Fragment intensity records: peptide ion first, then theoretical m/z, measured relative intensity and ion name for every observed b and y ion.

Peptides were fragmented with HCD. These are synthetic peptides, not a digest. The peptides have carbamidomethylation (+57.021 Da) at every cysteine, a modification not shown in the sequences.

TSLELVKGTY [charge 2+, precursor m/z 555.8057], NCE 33
x=182.081 | ab=710 | assignment=y1
x=189.087 | ab=560 | assignment=b2
x=283.129 | ab=50 | assignment=y2
x=284.160 | ab=480 | assignment=y5++
x=302.171 | ab=90 | assignment=b3
x=340.150 | ab=40 | assignment=y3
x=431.214 | ab=150 | assignment=b4
x=468.245 | ab=1000 | assignment=y4
x=544.298 | ab=50 | assignment=b5
x=567.314 | ab=590 | assignment=y5
x=680.398 | ab=760 | assignment=y6
x=809.440 | ab=700 | assignment=y7
x=828.483 | ab=70 | assignment=b8
x=922.524 | ab=250 | assignment=y8
x=1009.556 | ab=50 | assignment=y9

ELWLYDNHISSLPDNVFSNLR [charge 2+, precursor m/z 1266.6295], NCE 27
x=175.119 | ab=73 | assignment=y1
x=288.203 | ab=62 | assignment=y2
x=429.213 | ab=156 | assignment=b3
x=489.278 | ab=83 | assignment=y4
x=542.297 | ab=62 | assignment=b4
x=636.346 | ab=146 | assignment=y5
x=705.361 | ab=52 | assignment=b5
x=820.388 | ab=52 | assignment=b6
x=849.458 | ab=250 | assignment=y7
x=856.939 | ab=94 | assignment=y15++
x=995.984 | ab=188 | assignment=y17++
x=1052.526 | ab=135 | assignment=y18++
x=1061.537 | ab=1000 | assignment=y9
x=1071.489 | ab=240 | assignment=b8
x=1145.566 | ab=229 | assignment=y19++
x=1174.621 | ab=177 | assignment=y10
x=1184.573 | ab=375 | assignment=b9
x=1261.654 | ab=177 | assignment=y11
x=1271.605 | ab=94 | assignment=b10
x=1348.686 | ab=688 | assignment=y12
x=1358.638 | ab=62 | assignment=b11
x=1461.770 | ab=219 | assignment=y13
x=1471.722 | ab=240 | assignment=b12
x=1598.828 | ab=104 | assignment=y14
x=1683.801 | ab=94 | assignment=b14
x=1712.871 | ab=146 | assignment=y15
x=1827.898 | ab=104 | assignment=y16
x=1896.913 | ab=52 | assignment=b16

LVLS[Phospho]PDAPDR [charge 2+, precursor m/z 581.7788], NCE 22
x=175.119 | ab=90 | assignment=y1
x=213.160 | ab=500 | assignment=b2
x=326.244 | ab=100 | assignment=b3
x=335.661 | ab=50 | assignment=y6++
x=387.199 | ab=190 | assignment=y3
x=458.236 | ab=120 | assignment=y4
x=475.703 | ab=1000 | assignment=y8++
x=493.242 | ab=50 | assignment=b4
x=525.237 | ab=120 | assignment=y9++
x=573.263 | ab=260 | assignment=y5
x=670.315 | ab=550 | assignment=y6
x=705.322 | ab=50 | assignment=b6
x=837.314 | ab=300 | assignment=y7
x=950.398 | ab=510 | assignment=y8

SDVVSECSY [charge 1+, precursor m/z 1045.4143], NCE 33
x=182.081 | ab=30 | assignment=y1
x=203.066 | ab=100 | assignment=b2
x=269.113 | ab=130 | assignment=y2
x=302.135 | ab=1000 | assignment=b3
x=401.203 | ab=270 | assignment=b4
x=429.144 | ab=360 | assignment=y3
x=488.235 | ab=90 | assignment=b5
x=558.186 | ab=20 | assignment=y4
x=617.278 | ab=70 | assignment=b6
x=645.218 | ab=30 | assignment=y5
x=744.287 | ab=20 | assignment=y6

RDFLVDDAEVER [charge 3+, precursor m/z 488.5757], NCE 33
x=175.119 | ab=170 | assignment=y1
x=272.135 | ab=60 | assignment=b2
x=304.162 | ab=110 | assignment=y2
x=316.182 | ab=10 | assignment=b5++
x=403.230 | ab=300 | assignment=y3
x=419.204 | ab=240 | assignment=b3
x=532.288 | ab=1000 | assignment=b4
x=603.310 | ab=210 | assignment=y5
x=631.356 | ab=200 | assignment=b5
x=718.337 | ab=170 | assignment=y6
x=746.383 | ab=110 | assignment=b6
x=833.364 | ab=320 | assignment=y7
x=861.410 | ab=230 | assignment=b7
x=932.447 | ab=70 | assignment=b8
x=1061.490 | ab=20 | assignment=b9

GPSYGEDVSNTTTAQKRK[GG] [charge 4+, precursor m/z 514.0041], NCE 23
x=155.081 | ab=50 | assignment=b2
x=242.114 | ab=30 | assignment=b3
x=405.177 | ab=30 | assignment=b4
x=416.893 | ab=70 | assignment=y10+++
x=423.251 | ab=60 | assignment=y6++
x=449.916 | ab=60 | assignment=y11+++
x=473.775 | ab=230 | assignment=y7++
x=524.299 | ab=410 | assignment=y8++
x=581.320 | ab=910 | assignment=y9++
x=591.241 | ab=40 | assignment=b6
x=624.836 | ab=1000 | assignment=y10++
x=674.371 | ab=60 | assignment=y11++
x=706.268 | ab=600 | assignment=b7
x=731.884 | ab=60 | assignment=y12++
x=805.336 | ab=190 | assignment=b8
x=824.916 | ab=40 | assignment=y14++

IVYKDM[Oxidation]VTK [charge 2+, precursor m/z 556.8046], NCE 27
x=147.113 | ab=110 | assignment=y1
x=213.160 | ab=420 | assignment=b2
x=248.160 | ab=80 | assignment=y2
x=369.197 | ab=10 | assignment=y6++
x=376.223 | ab=40 | assignment=b3
x=450.728 | ab=650 | assignment=y7++
x=483.752 | ab=30 | assignment=b8++
x=494.264 | ab=70 | assignment=y4
x=500.263 | ab=360 | assignment=y8++
x=609.291 | ab=140 | assignment=y5
x=619.345 | ab=60 | assignment=b5
x=737.386 | ab=200 | assignment=y6
x=766.380 | ab=20 | assignment=b6
x=865.449 | ab=60 | assignment=b7
x=900.450 | ab=1000 | assignment=y7
x=966.496 | ab=60 | assignment=b8
x=999.518 | ab=100 | assignment=y8

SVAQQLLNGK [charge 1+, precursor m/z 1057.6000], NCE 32
x=147.113 | ab=60 | assignment=y1
x=187.108 | ab=370 | assignment=b2
x=204.134 | ab=200 | assignment=y2
x=258.145 | ab=210 | assignment=b3
x=318.177 | ab=790 | assignment=y3
x=386.203 | ab=560 | assignment=b4
x=431.261 | ab=960 | assignment=y4
x=514.262 | ab=920 | assignment=b5
x=544.345 | ab=990 | assignment=y5
x=627.346 | ab=1000 | assignment=b6
x=672.404 | ab=420 | assignment=y6
x=740.430 | ab=210 | assignment=b7
x=800.462 | ab=170 | assignment=y7
x=854.473 | ab=220 | assignment=b8
x=871.500 | ab=490 | assignment=y8
x=911.495 | ab=60 | assignment=b9

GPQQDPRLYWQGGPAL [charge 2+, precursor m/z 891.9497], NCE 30
x=155.081 | ab=230 | assignment=b2
x=203.139 | ab=60 | assignment=y2
x=283.140 | ab=510 | assignment=b3
x=300.192 | ab=1000 | assignment=y3
x=357.213 | ab=220 | assignment=y4
x=411.199 | ab=200 | assignment=b4
x=414.235 | ab=260 | assignment=y5
x=526.226 | ab=360 | assignment=b5
x=542.293 | ab=140 | assignment=y6
x=621.307 | ab=60 | assignment=b10++
x=728.373 | ab=70 | assignment=y7
x=742.357 | ab=100 | assignment=b13++
x=779.379 | ab=60 | assignment=b7
x=826.402 | ab=150 | assignment=b15++
x=892.464 | ab=350 | assignment=b8
x=1055.527 | ab=290 | assignment=b9
x=1241.606 | ab=310 | assignment=b10
x=1257.674 | ab=920 | assignment=y11
x=1369.665 | ab=350 | assignment=b11
x=1372.701 | ab=140 | assignment=y12
x=1426.686 | ab=160 | assignment=b12
x=1483.708 | ab=370 | assignment=b13
x=1500.759 | ab=90 | assignment=y13

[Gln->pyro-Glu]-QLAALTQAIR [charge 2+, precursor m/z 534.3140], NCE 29
x=175.119 | ab=130 | assignment=y1
x=225.123 | ab=30 | assignment=b2
x=288.203 | ab=70 | assignment=y2
x=294.677 | ab=20 | assignment=y5++
x=296.160 | ab=490 | assignment=b3
x=351.219 | ab=40 | assignment=y6++
x=359.240 | ab=120 | assignment=y3
x=367.198 | ab=550 | assignment=b4
x=480.282 | ab=70 | assignment=b5
x=487.299 | ab=230 | assignment=y4
x=581.329 | ab=60 | assignment=b6
x=588.346 | ab=1000 | assignment=y5
x=701.430 | ab=530 | assignment=y6
x=772.468 | ab=140 | assignment=y7
x=780.425 | ab=40 | assignment=b8
x=843.505 | ab=30 | assignment=y8

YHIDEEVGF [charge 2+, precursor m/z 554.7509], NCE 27
x=166.086 | ab=540 | assignment=y1
x=223.108 | ab=1000 | assignment=y2
x=301.130 | ab=90 | assignment=b2
x=322.176 | ab=50 | assignment=y3
x=394.167 | ab=20 | assignment=b6++
x=414.214 | ab=70 | assignment=b3
x=472.211 | ab=10 | assignment=b8++
x=529.241 | ab=50 | assignment=b4
x=658.283 | ab=90 | assignment=b5
x=787.326 | ab=550 | assignment=b6
x=886.394 | ab=530 | assignment=b7
x=943.416 | ab=310 | assignment=b8

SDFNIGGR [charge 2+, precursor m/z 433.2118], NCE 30
x=175.119 | ab=140 | assignment=y1
x=203.066 | ab=320 | assignment=b2
x=232.140 | ab=80 | assignment=y2
x=289.162 | ab=1000 | assignment=y3
x=332.182 | ab=20 | assignment=y6++
x=350.135 | ab=90 | assignment=b3
x=402.246 | ab=610 | assignment=y4
x=464.178 | ab=70 | assignment=b4
x=516.289 | ab=840 | assignment=y5
x=577.262 | ab=20 | assignment=b5
x=663.357 | ab=700 | assignment=y6
x=778.384 | ab=80 | assignment=y7